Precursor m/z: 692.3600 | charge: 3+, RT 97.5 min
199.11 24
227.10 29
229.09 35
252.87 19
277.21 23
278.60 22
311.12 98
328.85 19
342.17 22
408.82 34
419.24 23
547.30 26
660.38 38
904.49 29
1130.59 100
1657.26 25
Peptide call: NNIFDDILPEMLLQRPF
Confidence in the match: 90%
PTMs: none
Elemental formula: C95H147N23O27S
Calculated mass: 2074.0557 Da
Mass error: +1.2 ppm
Bond coverage: 7 of 16
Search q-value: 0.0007
Organism: Saccharomyces cerevisiae
Neutral mass: 2074.058 Da
Residues whose order the peaks leave open: F4-L8, P9-E10, M11-L12, R15-F17
Fragment ions:
m/z 419.24: y3
m/z 547.30: y4
m/z 660.38: y5
m/z 904.49: y7
m/z 1130.59: y9
m/z 229.09: b2
m/z 342.17: b3
m/z 199.11: internal PE-CO
m/z 227.10: internal PE

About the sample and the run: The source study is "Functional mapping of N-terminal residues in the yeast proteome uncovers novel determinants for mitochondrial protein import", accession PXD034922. The analysed material came from Saccharomyces cerevisiae. Experimental condition: strain: BY4741; material: cells; genotype: ARD1-protein A tagged; treatment: bait Ard1p (NatA); extract: IgG affinity purification of translating ribosomes (sel-TRAP). Proteins were subjected to digestion with trypsin. Run on Q Exactive, fragmented with HCD.